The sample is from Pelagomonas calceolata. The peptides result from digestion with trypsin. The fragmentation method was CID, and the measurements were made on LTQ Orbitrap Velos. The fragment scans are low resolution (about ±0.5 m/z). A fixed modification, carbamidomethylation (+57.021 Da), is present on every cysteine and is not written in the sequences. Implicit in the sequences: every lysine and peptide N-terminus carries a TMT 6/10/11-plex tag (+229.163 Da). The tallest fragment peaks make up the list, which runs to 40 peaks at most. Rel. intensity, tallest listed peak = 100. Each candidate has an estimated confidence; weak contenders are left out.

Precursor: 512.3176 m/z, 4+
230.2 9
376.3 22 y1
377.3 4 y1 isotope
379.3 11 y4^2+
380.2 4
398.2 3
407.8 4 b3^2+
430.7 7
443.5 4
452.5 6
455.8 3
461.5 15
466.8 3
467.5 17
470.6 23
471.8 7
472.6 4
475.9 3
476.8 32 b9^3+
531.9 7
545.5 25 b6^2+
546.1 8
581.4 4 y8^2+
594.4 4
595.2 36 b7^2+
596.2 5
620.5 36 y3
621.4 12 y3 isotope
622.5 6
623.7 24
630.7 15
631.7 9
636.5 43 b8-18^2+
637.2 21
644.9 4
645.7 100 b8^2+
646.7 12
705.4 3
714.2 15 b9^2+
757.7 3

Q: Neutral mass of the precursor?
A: 2045.241 Da = 4 × (m/z − 1.00728).

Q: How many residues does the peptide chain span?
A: Peptide length = 12 residues.

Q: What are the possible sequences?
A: NKIAGFVTHLMK (secure)

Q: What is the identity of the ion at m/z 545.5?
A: The annotation at m/z 545.5 is b6^2+, which stands for the first 6 residues (NKIAGF), charge 2+.

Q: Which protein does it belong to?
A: 40S ribosomal protein S17 (PCAL00307_LOCUS113, A0A6S8QJP5), residues 47 to 58.